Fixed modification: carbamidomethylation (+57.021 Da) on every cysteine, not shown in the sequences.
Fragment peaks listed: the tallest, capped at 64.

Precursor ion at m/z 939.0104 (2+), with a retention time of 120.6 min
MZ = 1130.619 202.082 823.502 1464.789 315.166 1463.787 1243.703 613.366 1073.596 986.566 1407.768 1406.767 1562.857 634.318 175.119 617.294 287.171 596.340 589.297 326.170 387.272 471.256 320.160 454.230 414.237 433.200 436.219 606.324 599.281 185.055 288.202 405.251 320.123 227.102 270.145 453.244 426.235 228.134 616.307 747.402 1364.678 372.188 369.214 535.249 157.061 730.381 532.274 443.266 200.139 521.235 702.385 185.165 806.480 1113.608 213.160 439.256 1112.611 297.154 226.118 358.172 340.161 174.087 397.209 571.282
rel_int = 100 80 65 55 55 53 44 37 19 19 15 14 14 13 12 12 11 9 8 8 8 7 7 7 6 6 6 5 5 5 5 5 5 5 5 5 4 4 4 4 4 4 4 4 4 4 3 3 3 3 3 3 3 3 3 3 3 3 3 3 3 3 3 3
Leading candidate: SNIVGYIGSYPIPEVIR
Conf.: 99%
Modified residues: none
Molecular formula: C87H137N21O25
Calculated mass: 1876.0094 Da
Mass error: -1.7 ppm
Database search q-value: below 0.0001
Order taken from the database: S1-N2, P11-I12, P13-E14
Interpreted peaks:
mz,ion
1130.619,y10
202.082,b2
823.502,y7
1464.789,y13 isotope
315.166,b3
1463.787,y13
1243.703,y11
613.366,y5
1073.596,y9
986.566,y8
1407.768,y12 isotope
1406.767,y12
1562.857,y14
634.318,b6
175.119,y1
617.294,b6-NH3
287.171,a3
596.340,y5-NH3
326.170,int. PEV
387.272,y3
471.256,b5
320.160,int. VGY
454.230,b5-NH3
414.237,b4
606.324,a6
185.055,b2-NH3
288.202,y2
227.102,int. PE
453.244,b5-H2O
228.134,int. NI
616.307,b6-H2O
747.402,b7
730.381,b7-NH3
200.139,int. NI-CO
185.165,int. IV-CO
806.480,y7-NH3
1113.608,y10-H2O isotope
213.160,int. IV
439.256,int. IPEV
1112.611,y10-H2O
297.154,b3-H2O
174.087,a2
397.209,b4-NH3

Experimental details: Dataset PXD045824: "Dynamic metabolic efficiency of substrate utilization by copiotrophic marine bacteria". Species listed for the study: Alteromonas macleodii and Ruegeria pomeroyi DSS-3. Two copiotrophic marine bacteria, Ruegeria pomeroyi DSS-3 and Alteromonas macleodii MIT1002, were grown in batch culture on glucose, acetate, or both at equal carbon equivalents. Growth, uptake, respiration and gene and protein expression were followed through the growth cycle to understand determinants of bacterial growth and carbon use efficiency. Proteomes of biological triplicates were measured by label-free LC-MS/MS. Experimental condition: strain: DSS-3; material: cells; medium: acetate. Digested with trypsin. The spectra were recorded on Orbitrap Fusion.